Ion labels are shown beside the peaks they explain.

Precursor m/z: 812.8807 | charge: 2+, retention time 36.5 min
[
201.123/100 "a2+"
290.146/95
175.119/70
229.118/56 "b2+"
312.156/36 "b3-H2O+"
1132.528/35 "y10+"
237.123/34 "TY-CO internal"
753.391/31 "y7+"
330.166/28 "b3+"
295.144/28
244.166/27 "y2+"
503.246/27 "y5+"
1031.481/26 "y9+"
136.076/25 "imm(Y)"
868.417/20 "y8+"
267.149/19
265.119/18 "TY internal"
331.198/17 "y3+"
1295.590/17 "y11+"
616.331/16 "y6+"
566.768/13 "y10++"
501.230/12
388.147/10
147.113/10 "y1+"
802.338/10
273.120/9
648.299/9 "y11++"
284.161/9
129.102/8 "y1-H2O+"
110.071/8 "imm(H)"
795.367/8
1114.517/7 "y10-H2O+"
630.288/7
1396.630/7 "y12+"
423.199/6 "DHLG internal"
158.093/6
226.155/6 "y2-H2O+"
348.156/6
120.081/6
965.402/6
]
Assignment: DLTYTYDHLGDSPK - 0.99
Modifications: none | Theoretical neutral mass: 1623.7417 Da | Error: +3.2 ppm | Matched intensity: 66% | Backbone bonds with an ion: 11 of 13 | Organism: Homo sapiens | Observed mass: 1623.747 Da | Order not shown by the fragments: D1-L2, G10-D11

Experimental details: The analysed material came from Homo sapiens. Conditions of this sample: clinical group: histologically normal; time: adult; material: kidney; extract: basic reversed-phase peptide fractionation; method: basic reversed-phase fractionation, LTQ Orbitrap Velos; fraction: 17. Fragmentation was carried out by HCD.